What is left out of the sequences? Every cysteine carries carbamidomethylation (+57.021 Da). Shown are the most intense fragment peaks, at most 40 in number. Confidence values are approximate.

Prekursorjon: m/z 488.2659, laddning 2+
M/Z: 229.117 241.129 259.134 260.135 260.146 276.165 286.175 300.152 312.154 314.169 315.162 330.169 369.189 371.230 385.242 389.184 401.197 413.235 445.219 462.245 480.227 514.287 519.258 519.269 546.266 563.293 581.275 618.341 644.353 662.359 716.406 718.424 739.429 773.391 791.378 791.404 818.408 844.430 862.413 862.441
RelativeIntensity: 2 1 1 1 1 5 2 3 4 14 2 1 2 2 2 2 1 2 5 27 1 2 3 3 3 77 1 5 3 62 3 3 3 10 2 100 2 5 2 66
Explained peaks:
y2	276.165
y3	462.245
y4	563.293
y5	662.359
y6	791.404
y7	862.441
b3	314.169
b4	413.235
b5	514.287
y3-NH3	445.219
y4-NH3	546.266
y5-H2O	644.353
y6-H2O	773.391
y7-H2O	844.430
a3	286.175
a4	385.242
int. EV	229.117
int. AEV	300.152
int. TWT	389.184
Match: LAEVTWTR (0.99)
Modified residues: none | Error: -1.3 ppm | Cleavages seen: 6 of 7

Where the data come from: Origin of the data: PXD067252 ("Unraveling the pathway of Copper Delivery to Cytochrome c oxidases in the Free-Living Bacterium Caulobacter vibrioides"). Species: Caulobacter vibrioides NA1000. Conditions of this sample: strain: NA1000; material: whole cells. Peptides were generated by digestion with trypsin. Which instrument? timsTOF Pro.